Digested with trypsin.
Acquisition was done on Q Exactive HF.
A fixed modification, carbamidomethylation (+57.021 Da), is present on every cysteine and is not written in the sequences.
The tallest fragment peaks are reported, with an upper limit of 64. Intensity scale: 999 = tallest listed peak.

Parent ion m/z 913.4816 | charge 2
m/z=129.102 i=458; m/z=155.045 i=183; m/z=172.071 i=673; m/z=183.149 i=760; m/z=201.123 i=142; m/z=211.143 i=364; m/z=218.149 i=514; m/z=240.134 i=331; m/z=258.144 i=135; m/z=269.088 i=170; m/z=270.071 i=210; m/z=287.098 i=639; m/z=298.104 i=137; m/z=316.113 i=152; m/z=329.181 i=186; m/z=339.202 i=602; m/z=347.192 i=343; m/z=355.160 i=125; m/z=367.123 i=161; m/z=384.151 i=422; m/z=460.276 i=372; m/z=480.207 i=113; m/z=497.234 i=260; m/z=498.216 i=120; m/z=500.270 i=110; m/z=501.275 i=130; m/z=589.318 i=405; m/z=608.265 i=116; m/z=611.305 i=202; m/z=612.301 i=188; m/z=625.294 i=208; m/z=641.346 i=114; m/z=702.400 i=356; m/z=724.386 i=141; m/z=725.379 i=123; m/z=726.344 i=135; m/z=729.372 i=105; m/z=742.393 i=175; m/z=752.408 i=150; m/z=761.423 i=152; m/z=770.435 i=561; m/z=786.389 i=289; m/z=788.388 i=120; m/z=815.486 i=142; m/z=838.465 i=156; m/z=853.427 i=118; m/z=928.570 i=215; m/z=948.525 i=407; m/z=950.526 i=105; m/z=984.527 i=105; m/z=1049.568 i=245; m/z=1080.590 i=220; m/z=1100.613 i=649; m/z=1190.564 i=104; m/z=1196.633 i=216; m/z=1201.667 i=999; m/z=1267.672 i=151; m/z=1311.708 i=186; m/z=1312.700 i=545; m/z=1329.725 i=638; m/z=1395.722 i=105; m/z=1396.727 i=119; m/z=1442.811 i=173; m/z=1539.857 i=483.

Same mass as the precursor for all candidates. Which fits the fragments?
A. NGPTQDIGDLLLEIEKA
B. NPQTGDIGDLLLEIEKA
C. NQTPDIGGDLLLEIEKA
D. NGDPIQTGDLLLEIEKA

The answer is D, NGDPIQTGDLLLEIEKA. Count the b and y ions that match: 10 for A, 9 for B, 9 for C and 19 for D.

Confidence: 99%
Peaks accounted for: 155.045: b2-NH3+, 172.071: b2+, 183.149: internal-PI-CO, 201.123: y2-NH3+, 211.143: internal-PI, 218.149: y2+, 240.134: internal-EK-H2O, 258.144: internal-EK, 269.088: b3-H2O+, 270.071: b3-NH3+, 287.098: b3+, 329.181: y3-H2O+, 339.202: internal-PIQ, 347.192: y3+, 367.123: b4-NH3+, 384.151: b4+, 460.276: y4+, 480.207: b5-NH3+, 497.234: b5+, 500.270: internal-EIEK, 589.318: y5+, 608.265: b6-NH3+, 612.301: internal-PIQTGD, 625.294: b6+, 702.400: y6+, 726.344: b7+, 761.423: y14-H2O++, 770.435: y14++, 815.486: y7+, 928.570: y8+, 1100.613: y10+, 1201.667: y11+, 1311.708: y12-H2O+, 1312.700: y12-NH3+, 1329.725: y12+, 1442.811: y13+, 1539.857: y14+